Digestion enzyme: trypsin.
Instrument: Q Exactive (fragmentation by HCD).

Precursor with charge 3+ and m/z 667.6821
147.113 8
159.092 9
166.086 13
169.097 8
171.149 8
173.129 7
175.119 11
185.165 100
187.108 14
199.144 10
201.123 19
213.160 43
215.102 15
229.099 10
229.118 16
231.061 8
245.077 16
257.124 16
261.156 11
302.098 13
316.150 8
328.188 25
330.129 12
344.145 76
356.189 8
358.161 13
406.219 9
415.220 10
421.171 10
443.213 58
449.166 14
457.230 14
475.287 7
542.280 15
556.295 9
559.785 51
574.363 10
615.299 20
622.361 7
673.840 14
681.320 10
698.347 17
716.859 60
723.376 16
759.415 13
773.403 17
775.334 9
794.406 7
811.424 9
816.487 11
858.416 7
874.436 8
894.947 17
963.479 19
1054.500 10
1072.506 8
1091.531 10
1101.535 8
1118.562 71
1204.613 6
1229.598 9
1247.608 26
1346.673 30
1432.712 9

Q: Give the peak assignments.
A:
m/z 147.113: y1 +K
m/z 261.156: y2 +N
m/z 622.361: y5 +TFL
m/z 759.415: y6 +H
m/z 874.436: y7 +D
m/z 1118.562: y9 +PF
m/z 559.785: y9++
m/z 1247.608: y10 +E
m/z 1346.673: y11 +V
m/z 673.840: y11++
m/z 723.376: y12++ +V
m/z 894.947: y15++ +DDL
m/z 213.160: b2 +LV
m/z 328.188: b3 +D
m/z 443.213: b4 +D
m/z 556.295: b5 +L
m/z 1101.535: y9-NH3
m/z 1229.598: y10-H2O
m/z 615.299: y10-H2O++
m/z 185.165: a2
m/z 415.220: a4
m/z 171.149: int VV-CO
m/z 187.108: int VD-CO
m/z 199.144: int VV
m/z 201.123: int DL-CO
m/z 215.102: int VD
m/z 229.118: int DL
m/z 231.061: int DD
m/z 330.129: int VDD
m/z 344.145: int DDL

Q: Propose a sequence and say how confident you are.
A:
1. LVDDLVVEPFDHTFLNK, probability 98%